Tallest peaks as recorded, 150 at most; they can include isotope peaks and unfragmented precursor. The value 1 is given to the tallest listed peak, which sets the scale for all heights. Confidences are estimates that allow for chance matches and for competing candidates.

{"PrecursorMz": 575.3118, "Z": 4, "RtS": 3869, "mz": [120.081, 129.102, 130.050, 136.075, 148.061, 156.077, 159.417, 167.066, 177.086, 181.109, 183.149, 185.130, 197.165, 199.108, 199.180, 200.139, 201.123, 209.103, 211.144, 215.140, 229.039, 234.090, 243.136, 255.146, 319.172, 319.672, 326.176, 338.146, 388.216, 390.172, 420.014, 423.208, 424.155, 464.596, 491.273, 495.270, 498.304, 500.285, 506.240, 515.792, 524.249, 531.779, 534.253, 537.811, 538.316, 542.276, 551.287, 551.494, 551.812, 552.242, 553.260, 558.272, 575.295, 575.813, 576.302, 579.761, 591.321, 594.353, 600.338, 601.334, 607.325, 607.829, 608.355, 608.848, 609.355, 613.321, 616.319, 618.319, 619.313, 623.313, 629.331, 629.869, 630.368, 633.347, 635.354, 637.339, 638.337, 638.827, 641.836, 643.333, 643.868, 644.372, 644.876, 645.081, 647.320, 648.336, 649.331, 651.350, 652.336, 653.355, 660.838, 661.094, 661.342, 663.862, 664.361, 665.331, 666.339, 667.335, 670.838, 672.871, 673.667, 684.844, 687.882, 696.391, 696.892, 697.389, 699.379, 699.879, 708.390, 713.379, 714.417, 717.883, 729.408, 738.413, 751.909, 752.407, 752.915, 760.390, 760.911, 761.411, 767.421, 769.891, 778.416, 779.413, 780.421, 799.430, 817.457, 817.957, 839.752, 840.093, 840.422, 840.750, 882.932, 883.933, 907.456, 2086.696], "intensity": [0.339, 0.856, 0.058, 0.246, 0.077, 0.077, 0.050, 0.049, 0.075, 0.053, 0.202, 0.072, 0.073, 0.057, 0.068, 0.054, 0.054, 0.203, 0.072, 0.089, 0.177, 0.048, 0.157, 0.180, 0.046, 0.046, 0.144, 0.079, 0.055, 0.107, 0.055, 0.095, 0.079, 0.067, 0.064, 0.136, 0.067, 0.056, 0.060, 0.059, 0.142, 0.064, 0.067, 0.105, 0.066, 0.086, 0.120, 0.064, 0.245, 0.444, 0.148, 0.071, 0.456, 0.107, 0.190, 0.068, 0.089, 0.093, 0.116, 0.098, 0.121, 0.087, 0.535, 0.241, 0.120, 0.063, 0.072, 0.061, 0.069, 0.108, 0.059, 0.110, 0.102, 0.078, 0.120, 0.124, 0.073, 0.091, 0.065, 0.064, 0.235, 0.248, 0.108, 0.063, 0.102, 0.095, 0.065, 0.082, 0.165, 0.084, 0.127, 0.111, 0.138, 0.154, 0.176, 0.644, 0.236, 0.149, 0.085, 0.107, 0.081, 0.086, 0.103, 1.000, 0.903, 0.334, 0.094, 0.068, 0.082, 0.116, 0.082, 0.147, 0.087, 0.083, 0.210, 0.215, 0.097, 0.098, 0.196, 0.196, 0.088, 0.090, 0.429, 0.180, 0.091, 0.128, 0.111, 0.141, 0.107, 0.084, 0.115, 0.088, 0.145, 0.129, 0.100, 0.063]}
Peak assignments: 177.09 y2 +AS, 591.32 y10²⁺, 696.39 y12²⁺ +PL, 464.60 y12³⁺, 760.91 y13²⁺ +E, 817.46 y14²⁺ +L, 423.21 b3 +KFM(ox), 552.24 b4 +E, 665.33 b5 +L, 778.42 b6 +L, 907.46 b7 +E, 616.32 b10²⁺ +PLN, 637.34 y6-NH3, 319.17 y6-NH3²⁺, 687.88 y12-NH3²⁺, 751.91 y13-H2O²⁺, 752.41 y13-NH3²⁺, 601.33 b5-CH4SO, 647.32 b5-H2O, 714.42 b6-CH4SO, 607.33 b10-H2O²⁺, 524.25 a4, 390.17 internal M(ox)EL, 424.16 internal FM(ox)E, 120.08 imm F, 607.83 b10-H2O²⁺ 13C, 638.34 y6-NH3 13C, 666.34 b5 13C, 696.89 y12²⁺ 13C, 697.39 y12²⁺ 13C2, 752.92 y13-NH3²⁺ 13C, 761.41 y13²⁺ 13C, 779.41 b6 13C, 780.42 b6 13C2, 817.96 y14²⁺ 13C
Candidate: KFM(ox)ELLEPLNERKHNLLAS (90%)
PTMs: oxidation on M3 | Monoisotopic mass: 2297.2202 Da | Matched intensity: 38% | Protein: Spectrin beta chain, non-erythrocytic 1 (SPTBN1, Q01082) | Protein's organism: Homo sapiens | Order not shown by the fragments: K1-M3, P8-L9, E11-L17, A18-S19

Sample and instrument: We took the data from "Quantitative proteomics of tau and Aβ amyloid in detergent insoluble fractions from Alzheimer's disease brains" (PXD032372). The biological material was derived from Homo sapiens. The protease here was Lys-N. Spectra were recorded on Orbitrap Eclipse using HCD fragmentation.